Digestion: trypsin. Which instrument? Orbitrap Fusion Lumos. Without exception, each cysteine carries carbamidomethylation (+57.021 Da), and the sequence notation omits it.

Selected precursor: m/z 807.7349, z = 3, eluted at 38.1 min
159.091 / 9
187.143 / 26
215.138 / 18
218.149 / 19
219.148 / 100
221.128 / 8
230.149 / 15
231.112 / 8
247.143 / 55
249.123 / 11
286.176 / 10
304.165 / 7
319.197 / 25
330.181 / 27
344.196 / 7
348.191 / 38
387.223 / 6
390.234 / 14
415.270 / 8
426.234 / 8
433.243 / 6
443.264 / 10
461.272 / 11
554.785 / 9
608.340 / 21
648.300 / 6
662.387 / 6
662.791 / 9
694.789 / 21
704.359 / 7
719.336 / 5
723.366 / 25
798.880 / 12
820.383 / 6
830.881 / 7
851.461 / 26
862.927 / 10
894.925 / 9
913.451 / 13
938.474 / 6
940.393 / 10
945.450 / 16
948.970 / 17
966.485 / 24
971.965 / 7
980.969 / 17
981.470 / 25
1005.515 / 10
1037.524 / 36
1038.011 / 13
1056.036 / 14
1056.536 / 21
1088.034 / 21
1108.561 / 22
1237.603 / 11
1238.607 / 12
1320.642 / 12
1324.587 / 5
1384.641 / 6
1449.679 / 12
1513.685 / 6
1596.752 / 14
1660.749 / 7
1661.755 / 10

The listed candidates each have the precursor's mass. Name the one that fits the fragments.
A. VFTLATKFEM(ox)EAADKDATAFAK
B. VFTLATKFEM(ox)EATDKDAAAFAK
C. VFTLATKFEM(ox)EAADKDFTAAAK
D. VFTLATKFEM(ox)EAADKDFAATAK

D: VFTLATKFEM(ox)EAADKDFAATAK.

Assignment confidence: 99%
Fragment assignments:
mz,ion
187.143,int. TL-28
215.138,int. TL
218.149,y2
219.148,a2
221.128,int. FT-28
230.149,int. TK
231.112,int. FT-18
247.143,b2
249.123,int. FT
286.176,int. TLA
319.197,y3
330.181,b3-18
348.191,b3
387.223,int. TLAT
390.234,y4
426.234,y8^2+
433.243,int. FTLA
443.264,b4-18
461.272,b4
554.785,y11^2+
608.340,y6
723.366,y7
798.880,y15-64^2+
830.881,y15^2+
851.461,y8
862.927,y16-64^2+
894.925,y16^2+
913.451,y17-64^2+
945.450,y17^2+
966.485,y9
971.965,b17-18^2+
980.969,b17^2+
981.470,b17^2+ iso1
1037.524,y10
1056.036,y20-64^2+
1056.536,y20-64^2+ iso1
1088.034,y20^2+
1108.561,y11
1237.603,y12
1238.607,y12 iso1
1320.642,y13-64
1384.641,y13
1449.679,y14-64
1513.685,y14
1596.752,y15-64
1660.749,y15
1661.755,y15 iso1